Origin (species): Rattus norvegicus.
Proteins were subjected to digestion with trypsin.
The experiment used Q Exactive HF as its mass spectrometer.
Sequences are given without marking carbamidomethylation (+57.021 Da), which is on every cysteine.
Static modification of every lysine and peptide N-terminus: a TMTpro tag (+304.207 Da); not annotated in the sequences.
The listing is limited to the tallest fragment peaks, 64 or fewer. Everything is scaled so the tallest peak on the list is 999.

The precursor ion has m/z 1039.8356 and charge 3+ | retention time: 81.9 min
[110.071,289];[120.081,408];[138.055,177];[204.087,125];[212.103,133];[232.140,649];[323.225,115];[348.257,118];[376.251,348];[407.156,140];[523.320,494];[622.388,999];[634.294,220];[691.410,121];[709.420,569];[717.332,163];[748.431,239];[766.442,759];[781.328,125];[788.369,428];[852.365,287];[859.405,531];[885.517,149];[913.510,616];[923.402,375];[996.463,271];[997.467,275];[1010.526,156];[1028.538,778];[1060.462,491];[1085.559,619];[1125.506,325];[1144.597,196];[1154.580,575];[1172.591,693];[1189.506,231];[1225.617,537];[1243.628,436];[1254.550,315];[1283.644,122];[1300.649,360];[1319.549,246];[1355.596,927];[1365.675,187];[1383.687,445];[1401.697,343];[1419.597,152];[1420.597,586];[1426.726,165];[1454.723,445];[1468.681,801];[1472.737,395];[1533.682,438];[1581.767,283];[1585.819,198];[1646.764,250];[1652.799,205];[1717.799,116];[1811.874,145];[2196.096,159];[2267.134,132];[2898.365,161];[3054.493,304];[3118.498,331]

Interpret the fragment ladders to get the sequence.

Given a precursor m/z of 1039.8356 and a charge of 3+, the neutral mass equals 3116.485 Da.

The y ladder begins at 19.018 (water plus a proton) and is read from the C-terminus:
y2 232.140: +213.122 = a gap that fits G + R, or N + V (order open)
y ion 634.294: +402.154 = unidentified residues
y ion 781.328: +147.034 = M(+15.99)
y ion 852.365: +71.037 = A
y ion 923.402: +71.037 = A
y ion 1060.462: +137.060 = H
y ion 1189.506: +129.044 = E
y ion 1419.597: +230.091 = a gap that fits E + T, or M + V (order open)
Between the last y ion and the whole peptide (MH+): 1697.90 = unidentified residues

b-ion ladder, read starting at the N-terminus, from a single proton (1.007):
b1 376.251: +375.244 = A with the terminal +304.21
b2 523.320: +147.069 = F
b3 622.388: +99.068 = V
b4 709.420: +87.032 = S
b5 766.442: +57.022 = G
b6 913.510: +147.068 = F
b7 1028.538: +115.028 = D
b8 1085.559: +57.021 = G
b9 1172.591: +87.032 = S
b10 1243.628: +71.037 = A
b11 1300.649: +57.021 = G
b12 1401.697: +101.048 = T
b13 1472.737: +71.040 = A
b14 1585.819: +113.082 = L/I

Given the precursor mass, the b ion at 1585.819 and the y ion at 1419.597 break bonds that are 113.08 apart: L/I

These singly charged ions give only part of the sequence: AFVSGFDGSAGTALL[gap 230.091]EHAAM(+15.99)[gap 402.154][gap 213.122]. Any L could be I.

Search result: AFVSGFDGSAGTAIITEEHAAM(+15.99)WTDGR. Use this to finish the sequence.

TE weighs 230.090, for the gap of 230.091.
WTD weighs 402.154, for the gap of 402.154.
GR weighs 213.123, for the gap of 213.122.
Whole peptide: calculated 3116.483 Da, measured 3116.485.

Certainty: 0.99
Interpreted peaks:
y2 +GR: 232.140
y5 +WTD: 634.294
y6 +M(+15.99): 781.328
y7 +A: 852.365
y8 +A: 923.402
y9 +H: 1060.462
y10 +E: 1189.506
y12 +TE: 1419.597
b1 +A: 376.251
b2 +F: 523.320
b3 +V: 622.388
b4 +S: 709.420
b5 +G: 766.442
b6 +F: 913.510
b7 +D: 1028.538
b8 +G: 1085.559
b9 +S: 1172.591
b10 +A: 1243.628
b11 +G: 1300.649
b12 +T: 1401.697
b13 +A: 1472.737
b14 +I: 1585.819
y6-CH4SO: 717.332
y7-CH4SO: 788.369
y8-CH4SO: 859.405
y9-CH4SO: 996.463
y10-CH4SO: 1125.506
y11-CH4SO: 1254.550
y12-CH4SO: 1355.596
y13-CH4SO: 1468.681
y14-CH4SO: 1581.767
y15-CH4SO: 1652.799
b4-H2O: 691.410
b5-H2O: 748.431
b7-H2O: 1010.526
b9-H2O: 1154.580
b10-H2O: 1225.617
b12-H2O: 1383.687
b13-H2O: 1454.723
a1: 348.257
a6: 885.517
a9: 1144.597
int(SGFD): 407.156
immonium H: 110.071
immonium F: 120.081
y9-CH4SO M+1: 997.467